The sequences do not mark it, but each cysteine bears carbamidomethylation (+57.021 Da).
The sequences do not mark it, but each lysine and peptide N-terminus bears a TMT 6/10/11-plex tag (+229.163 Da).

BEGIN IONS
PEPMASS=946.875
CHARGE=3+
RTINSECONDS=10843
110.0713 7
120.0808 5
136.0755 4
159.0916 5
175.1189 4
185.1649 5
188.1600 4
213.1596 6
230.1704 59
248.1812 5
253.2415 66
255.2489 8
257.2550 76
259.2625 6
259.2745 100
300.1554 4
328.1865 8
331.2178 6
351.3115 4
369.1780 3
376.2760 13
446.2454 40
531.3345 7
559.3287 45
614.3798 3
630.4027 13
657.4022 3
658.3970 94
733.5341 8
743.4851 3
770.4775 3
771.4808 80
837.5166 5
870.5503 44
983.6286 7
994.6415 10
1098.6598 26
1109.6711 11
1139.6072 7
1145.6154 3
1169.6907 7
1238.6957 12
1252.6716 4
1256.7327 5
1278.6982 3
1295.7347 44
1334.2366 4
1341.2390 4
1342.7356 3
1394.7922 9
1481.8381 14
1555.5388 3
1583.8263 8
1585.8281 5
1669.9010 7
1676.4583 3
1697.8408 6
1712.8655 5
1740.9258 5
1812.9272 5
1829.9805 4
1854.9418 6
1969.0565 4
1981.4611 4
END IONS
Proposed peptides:
1. TDLVIVLDASTSVGEDNFKK (prob. 99%)
PTMs: only the fixed ones
Theoretical neutral mass: 2837.5995 Da
Explained intensity: 60%
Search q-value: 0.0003
Protein's organism: Mytilus galloprovincialis
Stretches of unproven order: G14-E15, N17-F18
Explained peaks: 658.3970 (b4), 771.4808 (b5), 230.1704 (cleaved tag), 559.3287 (b3), 1295.7347 (y7), 870.5503 (b6), 446.2454 (b2), 1098.6598 (b8), 1481.8381 (y9), 376.2760 (y1), 630.4027 (a4), 1109.6711 (y5), 994.6415 (y4), 1394.7922 (y8), 733.5341 (y2), 328.1865 (internal DLV), 983.6286 (b7), 1669.9010 (y11), 1169.6907 (b9), 531.3345 (a3), 213.1596 (internal LV), 331.2178 (b1), 1256.7327 (b10), 185.1649 (internal LV-CO), 120.0808 (F immonium), 1969.0565 (y14), 300.1554 (internal LDA), 1278.6982 (y7-NH3), 743.4851 (a5)

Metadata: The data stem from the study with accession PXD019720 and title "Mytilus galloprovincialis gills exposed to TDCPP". Species sampled: Mytilus galloprovincialis. Sample conditions: run type: fraction series; material: gills; mixed conditions: control, solvent control (acetone) and TDCPP 10 µg/L at 7 and 28 days; extract: high pH reversed-phase peptide fraction; fraction: fraction 5. Proteins were proteolysed with trypsin. What were the spectra measured on? LTQ Orbitrap Elite.